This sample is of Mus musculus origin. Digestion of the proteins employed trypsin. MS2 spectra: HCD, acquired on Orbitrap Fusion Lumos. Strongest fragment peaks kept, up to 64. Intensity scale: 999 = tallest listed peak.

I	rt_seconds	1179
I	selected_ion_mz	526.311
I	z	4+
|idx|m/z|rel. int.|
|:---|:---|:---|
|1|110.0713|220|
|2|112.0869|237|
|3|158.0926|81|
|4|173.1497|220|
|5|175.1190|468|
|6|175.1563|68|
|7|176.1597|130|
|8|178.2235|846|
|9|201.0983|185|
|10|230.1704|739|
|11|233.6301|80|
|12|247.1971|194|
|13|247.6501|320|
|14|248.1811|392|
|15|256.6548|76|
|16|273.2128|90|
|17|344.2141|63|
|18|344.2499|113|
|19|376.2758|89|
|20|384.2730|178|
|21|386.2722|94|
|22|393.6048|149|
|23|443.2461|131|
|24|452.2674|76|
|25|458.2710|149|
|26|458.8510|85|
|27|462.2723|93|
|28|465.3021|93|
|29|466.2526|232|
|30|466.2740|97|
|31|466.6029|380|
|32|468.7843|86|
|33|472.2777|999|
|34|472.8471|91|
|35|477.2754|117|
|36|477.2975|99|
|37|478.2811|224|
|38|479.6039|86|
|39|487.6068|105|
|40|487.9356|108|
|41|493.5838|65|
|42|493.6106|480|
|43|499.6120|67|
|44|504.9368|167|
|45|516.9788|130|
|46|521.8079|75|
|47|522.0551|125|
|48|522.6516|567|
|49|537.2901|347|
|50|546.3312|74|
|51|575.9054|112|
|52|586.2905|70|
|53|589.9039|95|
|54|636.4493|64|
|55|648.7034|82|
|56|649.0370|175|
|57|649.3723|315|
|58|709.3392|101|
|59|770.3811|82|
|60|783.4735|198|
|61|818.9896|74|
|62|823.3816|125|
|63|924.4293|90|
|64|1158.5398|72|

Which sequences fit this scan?
[+229.1629]-K[+229.1629]K[+229.1629]PHTNGDAPGHR, probability 99%

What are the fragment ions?
230.1704	tag ion
522.6516	b8 3+
175.1190	y1
537.2901	y5
112.0869	imm R-NH3
466.2526	y4
110.0713	imm H
783.4735	b8 2+
393.6048	b4 3+
823.3816	y8
522.0551	precursor-NH3 4+
709.3392	y7
589.9039	b4 2+
465.3021	b6 3+
472.8471	b2 2+
924.4293	y9
158.0926	y1-NH3
233.6301	y4 2+
521.8079	precursor-H2O 4+
546.3312	b9 3+
818.9896	b9 2+
1158.5398	y11